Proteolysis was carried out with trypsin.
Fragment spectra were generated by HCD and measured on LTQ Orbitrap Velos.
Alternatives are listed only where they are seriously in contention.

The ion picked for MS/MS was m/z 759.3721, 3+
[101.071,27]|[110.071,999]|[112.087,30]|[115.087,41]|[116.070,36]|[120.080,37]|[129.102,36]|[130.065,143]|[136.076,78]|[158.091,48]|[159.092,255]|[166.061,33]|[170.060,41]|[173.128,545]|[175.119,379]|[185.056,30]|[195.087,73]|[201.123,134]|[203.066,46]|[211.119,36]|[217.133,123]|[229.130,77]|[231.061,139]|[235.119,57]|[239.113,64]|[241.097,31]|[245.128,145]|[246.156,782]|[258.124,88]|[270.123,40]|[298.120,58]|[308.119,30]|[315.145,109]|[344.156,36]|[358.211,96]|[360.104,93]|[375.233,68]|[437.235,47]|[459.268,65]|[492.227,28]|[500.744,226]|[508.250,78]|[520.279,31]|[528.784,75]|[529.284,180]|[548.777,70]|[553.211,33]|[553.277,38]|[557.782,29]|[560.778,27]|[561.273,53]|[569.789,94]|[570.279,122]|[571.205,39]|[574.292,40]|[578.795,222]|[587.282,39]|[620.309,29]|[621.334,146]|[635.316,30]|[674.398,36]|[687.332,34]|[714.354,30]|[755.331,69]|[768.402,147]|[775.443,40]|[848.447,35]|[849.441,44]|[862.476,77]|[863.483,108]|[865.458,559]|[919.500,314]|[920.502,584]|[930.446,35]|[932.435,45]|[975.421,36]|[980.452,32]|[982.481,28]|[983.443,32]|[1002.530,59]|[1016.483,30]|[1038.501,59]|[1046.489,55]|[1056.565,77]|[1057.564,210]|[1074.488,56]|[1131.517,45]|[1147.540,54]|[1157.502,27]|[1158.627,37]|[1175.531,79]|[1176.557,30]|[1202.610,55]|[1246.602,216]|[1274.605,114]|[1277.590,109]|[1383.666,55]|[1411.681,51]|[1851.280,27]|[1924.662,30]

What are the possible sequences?
TVTDEGREWTVHPFLFDAR (confident)

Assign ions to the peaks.
Imm-H (110.071); Imm-R-NH3 (112.087); Imm-F (120.080); y1-NH3 (158.091); Imm-W (159.092); a2 (173.128); y1 (175.119); b2 (201.123); int(PF-CO) (217.133); y2-NH3 (229.130); int(HP) (235.119); int(PF) (245.128); y2 (246.156); y3-NH3 (344.156); int(PFL) (358.211); y4 (508.250); int(PFLFD) (620.309); y5 (621.334); y6 (768.402); y7 (865.458); y8 (1002.530); y17^2 (1038.501); a9 (1046.489); b9 (1074.488); a10 (1147.540); b10 (1175.531); a11 (1246.602); b11 (1274.605)